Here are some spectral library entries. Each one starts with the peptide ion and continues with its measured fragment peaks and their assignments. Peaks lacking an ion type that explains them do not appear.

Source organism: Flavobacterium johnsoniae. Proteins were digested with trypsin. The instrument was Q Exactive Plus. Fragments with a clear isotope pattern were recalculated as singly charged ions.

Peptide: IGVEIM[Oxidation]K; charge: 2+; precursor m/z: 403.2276
72.081 (14.7) "immonium V"
84.081 (28.7) "immonium K-NH3"
86.097 (100.0) "immonium L/I"
129.102 (31.0) "y1-H2O"
130.086 (19.5) "y1-NH3"
147.112 (24.2) "y1"
171.112 (6.4) "b2"
294.146 (7.8) "y2"
407.230 (4.2) "y3"
536.271 (5.3) "y4"
628.365 (17.9) "y6-CH4SO"
635.339 (3.7) "y5"
692.361 (25.8) "y6"
Estimated confidence: confident